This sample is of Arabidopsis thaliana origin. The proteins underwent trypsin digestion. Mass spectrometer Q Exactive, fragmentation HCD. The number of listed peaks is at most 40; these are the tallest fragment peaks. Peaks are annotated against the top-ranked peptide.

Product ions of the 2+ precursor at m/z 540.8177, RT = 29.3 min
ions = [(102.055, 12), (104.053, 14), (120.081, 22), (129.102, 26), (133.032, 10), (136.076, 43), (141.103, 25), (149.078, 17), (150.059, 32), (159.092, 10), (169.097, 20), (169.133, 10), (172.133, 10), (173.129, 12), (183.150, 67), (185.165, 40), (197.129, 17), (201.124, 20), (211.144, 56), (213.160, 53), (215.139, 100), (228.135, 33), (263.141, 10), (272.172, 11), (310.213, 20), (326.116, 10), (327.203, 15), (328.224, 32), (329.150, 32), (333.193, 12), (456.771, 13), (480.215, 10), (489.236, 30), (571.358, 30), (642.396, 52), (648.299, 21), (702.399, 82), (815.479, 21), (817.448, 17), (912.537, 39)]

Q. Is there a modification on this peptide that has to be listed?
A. Negative.

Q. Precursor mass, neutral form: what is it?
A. A neutral mass of 1079.621 Da follows from (m/z − 1.00728) × 2.

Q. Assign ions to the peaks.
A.
- 272.172: y2 +PR
- 571.358: y5 +SLV
- 702.399: y6 +M
- 815.479: y7 +I
- 912.537: y8 +P
- 456.771: y8(2+)
- 169.097: b2 +PA
- 141.103: a2
- 310.213: int LVP
- 104.053: immonium M

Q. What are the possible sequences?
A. PAPIMSLVPR, 99%